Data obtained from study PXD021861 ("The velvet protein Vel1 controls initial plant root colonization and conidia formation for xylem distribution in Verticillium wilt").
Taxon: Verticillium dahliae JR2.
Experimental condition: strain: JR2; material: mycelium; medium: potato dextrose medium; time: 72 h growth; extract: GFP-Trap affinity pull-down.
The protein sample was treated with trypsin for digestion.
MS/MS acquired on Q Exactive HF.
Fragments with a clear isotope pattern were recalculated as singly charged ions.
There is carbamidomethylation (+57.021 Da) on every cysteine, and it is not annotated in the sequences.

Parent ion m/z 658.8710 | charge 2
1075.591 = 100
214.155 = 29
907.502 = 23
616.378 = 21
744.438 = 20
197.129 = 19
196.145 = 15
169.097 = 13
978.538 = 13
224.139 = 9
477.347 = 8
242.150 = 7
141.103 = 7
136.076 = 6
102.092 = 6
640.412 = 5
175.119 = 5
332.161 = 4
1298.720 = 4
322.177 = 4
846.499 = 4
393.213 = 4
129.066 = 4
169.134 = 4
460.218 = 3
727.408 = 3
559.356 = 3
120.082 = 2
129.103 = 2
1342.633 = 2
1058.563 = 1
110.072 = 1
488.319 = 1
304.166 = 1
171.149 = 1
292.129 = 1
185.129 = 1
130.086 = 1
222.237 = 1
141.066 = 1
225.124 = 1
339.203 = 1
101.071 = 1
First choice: QLPAYQGASLIR
Est. probability: 99%
Other possibilities: nothing close
PTMs: none; Chemical formula: C59H97N17O17; Monoisotopic mass: 1315.7248 Da; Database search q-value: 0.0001; Order not shown by the fragments: Q1-L2, S9-I11
Labelled peaks:
1075.591 = 100 = y10
214.155 = 29 = a2
907.502 = 23 = y8
616.378 = 21 = y6
744.438 = 20 = y7
197.129 = 19 = unassigned
196.145 = 15 = unassigned
169.097 = 13 = internal PA
978.538 = 13 = y9
224.139 = 9 = b2-H2O
477.347 = 8 = unassigned
242.150 = 7 = b2
141.103 = 7 = internal PA-CO
136.076 = 6 = immonium Y
102.092 = 6 = unassigned
640.412 = 5 = unassigned
175.119 = 5 = y1
332.161 = 4 = internal PAY
1298.720 = 4 = unassigned
322.177 = 4 = b3-NH3
846.499 = 4 = unassigned
393.213 = 4 = b4-NH3
129.066 = 4 = internal GA
169.134 = 4 = unassigned
460.218 = 3 = internal PAYQ
727.408 = 3 = y7-NH3
559.356 = 3 = y5
120.082 = 2 = unassigned
129.103 = 2 = unassigned
1342.633 = 2 = unassigned
1058.563 = 1 = y10-NH3
110.072 = 1 = unassigned
488.319 = 1 = y4
304.166 = 1 = unassigned
171.149 = 1 = unassigned
292.129 = 1 = internal YQ
185.129 = 1 = unassigned
130.086 = 1 = unassigned
222.237 = 1 = unassigned
141.066 = 1 = unassigned
225.124 = 1 = b2-NH3
339.203 = 1 = b3
101.071 = 1 = a1